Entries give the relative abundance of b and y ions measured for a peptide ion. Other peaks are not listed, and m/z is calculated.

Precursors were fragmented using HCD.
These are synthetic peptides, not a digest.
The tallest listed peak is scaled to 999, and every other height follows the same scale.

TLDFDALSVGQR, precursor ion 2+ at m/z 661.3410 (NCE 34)
- 175.119:103 y1
- 215.139:358 b2
- 303.178:30 y2
- 330.166:353 b3
- 360.199:184 y3
- 459.267:130 y4
- 477.234:12 b4
- 546.299:477 y5
- 592.261:17 b5
- 659.383:323 y6
- 663.298:17 b6
- 730.421:583 y7
- 845.448:544 y8
- 992.516:412 y9
- 1107.543:999 y10
- 1220.627:20 y11

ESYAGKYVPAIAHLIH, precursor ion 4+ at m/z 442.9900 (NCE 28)
- 156.077:533 y1
- 217.082:19 b2
- 235.147:57 y6(3+)
- 260.156:41 y4(2+)
- 269.161:98 y2
- 291.176:346 y8(3+)
- 295.674:58 y5(2+)
- 352.216:83 y6(2+)
- 382.245:57 y3
- 387.735:114 y7(2+)
- 436.261:999 y8(2+)
- 440.259:96 y12(3+)
- 463.938:108 y13(3+)
- 485.795:33 y9(2+)
- 518.293:63 y14(3+)
- 519.304:154 y4
- 547.303:29 y15(3+)
- 567.327:19 y10(2+)
- 590.341:210 y5
- 703.425:134 y6
- 774.462:100 y7
- 799.362:18 b7
- 871.515:53 y8

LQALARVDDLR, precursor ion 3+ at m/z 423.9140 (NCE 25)
- 175.119:17 y1
- 242.150:145 b2
- 288.203:478 y2
- 313.187:24 b3
- 387.217:8 y6(2+)
- 403.230:24 y3
- 422.735:46 y7(2+)
- 479.277:104 y8(2+)
- 491.769:5 b9(2+)
- 514.796:999 y9(2+)
- 518.257:6 y4
- 578.825:393 y10(2+)
- 617.325:7 y5
- 982.532:1 b9

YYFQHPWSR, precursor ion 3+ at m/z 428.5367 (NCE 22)
- 175.119:7 y1
- 262.151:10 y2
- 273.145:129 y4(2+)
- 327.134:107 b2
- 341.675:142 y5(2+)
- 370.164:10 b5(2+)
- 405.704:52 y6(2+)
- 448.230:19 y3
- 474.202:8 b3
- 479.238:999 y7(2+)
- 545.283:220 y4
- 560.770:690 y8(2+)
- 602.261:6 b4
- 682.342:113 y5
- 739.320:16 b5
- 810.401:20 y6
- 957.469:1 y7

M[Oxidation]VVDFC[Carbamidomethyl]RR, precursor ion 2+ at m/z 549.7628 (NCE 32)
- 175.119:196 y1
- 247.111:140 b2
- 319.663:999 y4(2+)
- 331.220:16 y2
- 346.180:68 b3
- 377.177:55 y5(2+)
- 426.711:103 y6(2+)
- 461.206:62 b4
- 476.245:78 y7(2+)
- 491.251:23 y3
- 638.319:80 y4
- 753.346:53 y5
- 852.414:41 y6
- 924.407:32 b7

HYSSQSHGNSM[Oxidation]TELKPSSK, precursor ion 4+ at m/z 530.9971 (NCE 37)
- 147.113:147 y1
- 209.618:37 y4(2+)
- 234.145:180 y2
- 301.130:421 b2
- 302.130:86 b5(2+)
- 321.177:111 y3
- 414.175:77 b7(2+)
- 418.230:999 y4
- 442.686:76 b8(2+)
- 445.253:31 y8(2+)
- 499.707:225 b9(2+)
- 543.223:404 b10(2+)
- 546.325:222 y5
- 603.252:54 b5
- 616.741:109 b11(2+)
- 647.819:51 y12(2+)
- 659.409:154 y6
- 690.284:107 b6
- 716.348:70 y13(2+)
- 731.786:85 b13(2+)
- 788.451:49 y7
- 889.499:67 y8

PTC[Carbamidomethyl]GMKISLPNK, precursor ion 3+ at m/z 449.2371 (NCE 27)
- 131.081:37 y2(2+)
- 147.113:401 y1
- 199.108:239 b2
- 261.156:106 y2
- 336.208:37 y6(2+)
- 338.151:25 b6(2+)
- 358.208:983 y3
- 359.138:82 b3
- 394.693:265 b7(2+)
- 400.255:36 y7(2+)
- 416.160:202 b4
- 438.209:123 b8(2+)
- 471.293:175 y4
- 494.286:82 y9(2+)
- 494.751:96 b9(2+)
- 547.200:298 b5
- 558.325:913 y5
- 574.302:646 y10(2+)
- 624.826:999 y11(2+)
- 671.409:389 y6
- 675.295:381 b6
- 788.379:34 b7
- 799.504:99 y7
- 875.411:44 b8
- 987.566:92 y9
- 988.495:91 b9

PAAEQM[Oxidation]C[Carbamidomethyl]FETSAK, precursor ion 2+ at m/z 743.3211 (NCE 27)
- 147.113:344 y1
- 169.097:999 b2
- 218.150:338 y2
- 240.134:857 b3
- 305.182:393 y3
- 369.177:881 b4
- 406.230:674 y4
- 497.235:329 b5
- 535.272:236 y5
- 559.236:191 y9(2+)
- 623.758:99 y10(2+)
- 644.271:121 b6
- 659.276:461 y11(2+)
- 682.341:283 y6
- 694.795:296 y12(2+)
- 804.302:84 b7
- 842.371:549 y7
- 951.370:94 b8
- 989.407:649 y8
- 1080.412:237 b9
- 1117.465:745 y9
- 1181.460:134 b10
- 1246.508:527 y10
- 1268.492:75 b11
- 1317.545:820 y11
- 1339.529:65 b12
- 1388.582:245 y12

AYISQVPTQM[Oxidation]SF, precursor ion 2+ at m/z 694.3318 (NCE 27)
- 166.086:105 y1
- 235.108:216 b2
- 253.118:106 y2
- 348.192:113 b3
- 400.154:69 y3
- 435.224:51 b4
- 563.282:97 b5
- 629.260:20 y5
- 662.351:242 b6
- 726.313:999 y6
- 759.404:11 b7
- 825.381:135 y7
- 953.440:13 y8
- 988.510:12 b9
- 1040.472:23 y9
- 1135.545:13 b10

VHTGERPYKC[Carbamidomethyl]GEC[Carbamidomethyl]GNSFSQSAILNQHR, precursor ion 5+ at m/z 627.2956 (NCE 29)
- 175.119:207 y1
- 237.135:628 b2
- 277.643:81 y4(2+)
- 312.178:160 y2
- 334.185:190 y5(2+)
- 338.182:63 b3
- 340.677:28 b6(2+)
- 390.727:158 y6(2+)
- 426.246:84 y7(2+)
- 434.230:55 y11(3+)
- 440.236:193 y3
- 469.762:122 y8(2+)
- 525.566:40 b13(3+)
- 533.791:60 y9(2+)
- 554.279:737 y4
- 577.307:338 y10(2+)
- 582.588:87 b15(3+)
- 611.598:203 b16(3+)
- 650.841:146 y11(2+)
- 660.621:91 b17(3+)
- 667.363:999 y5
- 689.632:97 b18(3+)
- 694.357:146 y12(2+)
- 732.318:104 b19(3+)
- 761.329:127 b20(3+)
- 780.448:484 y6
- 851.485:201 y7
- 860.397:56 b23(3+)
- 873.378:79 b15(2+)
- 938.517:269 y8
- 1033.944:55 b18(2+)

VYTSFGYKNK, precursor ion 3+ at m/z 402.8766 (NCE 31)
- 147.113:590 y1
- 261.156:379 y2
- 305.171:128 y5(2+)
- 378.706:412 y6(2+)
- 389.251:209 y3
- 422.222:431 y7(2+)
- 472.745:697 y8(2+)
- 552.314:204 y4
- 554.277:319 y9(2+)
- 609.336:999 y5
- 756.404:656 y6
- 843.436:819 y7
- 944.484:264 y8